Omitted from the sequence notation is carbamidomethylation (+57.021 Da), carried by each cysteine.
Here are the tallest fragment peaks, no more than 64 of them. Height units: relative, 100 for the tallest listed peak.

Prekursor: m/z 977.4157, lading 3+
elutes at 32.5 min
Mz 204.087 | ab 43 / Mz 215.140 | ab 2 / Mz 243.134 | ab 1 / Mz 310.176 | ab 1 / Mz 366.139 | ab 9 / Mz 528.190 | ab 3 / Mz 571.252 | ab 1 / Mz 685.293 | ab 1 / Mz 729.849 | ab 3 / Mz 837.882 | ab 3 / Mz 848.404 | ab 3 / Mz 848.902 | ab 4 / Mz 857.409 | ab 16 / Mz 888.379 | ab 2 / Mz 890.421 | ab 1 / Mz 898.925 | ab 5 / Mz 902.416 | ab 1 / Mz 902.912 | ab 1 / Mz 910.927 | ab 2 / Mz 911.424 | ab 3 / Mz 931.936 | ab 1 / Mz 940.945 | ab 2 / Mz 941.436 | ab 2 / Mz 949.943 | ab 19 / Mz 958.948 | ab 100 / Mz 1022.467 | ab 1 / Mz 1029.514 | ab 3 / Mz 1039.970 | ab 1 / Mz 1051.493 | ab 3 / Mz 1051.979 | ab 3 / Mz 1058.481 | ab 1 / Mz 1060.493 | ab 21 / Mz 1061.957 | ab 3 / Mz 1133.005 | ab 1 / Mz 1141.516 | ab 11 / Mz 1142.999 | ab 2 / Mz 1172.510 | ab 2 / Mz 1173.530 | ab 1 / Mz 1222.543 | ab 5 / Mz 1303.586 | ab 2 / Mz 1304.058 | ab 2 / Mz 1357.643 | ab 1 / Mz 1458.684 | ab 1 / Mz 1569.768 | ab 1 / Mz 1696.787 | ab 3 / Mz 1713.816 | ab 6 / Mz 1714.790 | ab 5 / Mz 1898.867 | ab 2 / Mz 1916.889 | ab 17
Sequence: ELTDTGKNAVN(+1216.42)CTYK (90%)
Elemental formula: C117H192N22O62S
Explained intensity: 74%
Bond coverage: 5 of 14
Fragment matches:
310.176  y2
571.252  y4
685.293  y5
243.134  b2
1029.514  b10
1303.586  b12
215.140  a2
204.087  HexNAc
366.139  HexHexNAc
528.190  Hex2HexNAc
857.409  Y0(2+)
958.948  Y1(2+)
1060.493  Y2(2+)
1141.516  Y3(2+)
1222.543  Y4(2+)
1713.816  Y0
1916.889  Y1

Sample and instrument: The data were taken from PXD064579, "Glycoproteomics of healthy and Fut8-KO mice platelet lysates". The material is from Mus musculus. The study checks by N-glycoproteomics whether knocking out Fut8, the enzyme that adds core fucose, removes core fucosylation from mouse platelet proteins. Platelet lysates from healthy wild-type mice (n = 3) and Fut8 knockout mice (n = 3) were compared. Recorded for this sample: material: platelet lysate; extract: HILIC glycopeptide enrichment of tryptic peptides. The digesting enzyme was trypsin. Which instrument and fragmentation? Orbitrap Exploris 480 and HCD.